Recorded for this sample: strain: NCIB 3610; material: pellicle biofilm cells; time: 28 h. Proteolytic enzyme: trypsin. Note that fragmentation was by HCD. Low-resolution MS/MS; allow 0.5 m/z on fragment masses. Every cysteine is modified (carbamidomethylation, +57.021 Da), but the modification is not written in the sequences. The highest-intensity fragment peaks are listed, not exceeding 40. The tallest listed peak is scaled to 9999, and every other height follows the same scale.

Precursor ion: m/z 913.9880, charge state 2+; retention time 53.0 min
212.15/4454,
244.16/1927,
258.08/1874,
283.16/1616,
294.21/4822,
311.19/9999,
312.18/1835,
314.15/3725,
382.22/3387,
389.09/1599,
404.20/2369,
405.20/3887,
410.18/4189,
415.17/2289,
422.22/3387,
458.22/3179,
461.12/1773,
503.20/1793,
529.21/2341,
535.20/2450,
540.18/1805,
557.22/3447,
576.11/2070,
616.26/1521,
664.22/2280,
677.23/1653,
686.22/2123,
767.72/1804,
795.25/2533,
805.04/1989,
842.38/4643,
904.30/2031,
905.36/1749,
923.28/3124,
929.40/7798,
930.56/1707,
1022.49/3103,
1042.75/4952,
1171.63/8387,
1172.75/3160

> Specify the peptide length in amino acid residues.
16 residues.

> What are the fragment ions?
y4 (503.20); y5 (616.26); y7 (842.38); y8 (929.40); y10 (1171.63); b3 (311.19); b4 (410.18); b5 (557.22); y3-NH3 (415.17); b5-NH3 (540.18); a3 (283.16); a4 (382.22); a5 (529.21); y8 iso1 (930.56); y10 iso1 (1172.75)

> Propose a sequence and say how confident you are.
#1 VPNVFVEISPELAQER [99%]

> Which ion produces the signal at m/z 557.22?
The peak at m/z 557.22 belongs to b5, i.e. the first 5 residues (VPNVF), charge 1+.

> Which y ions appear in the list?
y4, y5, y7, y8 and y10.

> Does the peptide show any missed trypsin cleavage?
The peptide contains none.

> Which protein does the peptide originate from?
Putative formate dehydrogenase YrhE (yrhE, Q795Y4), residues 853 to 868.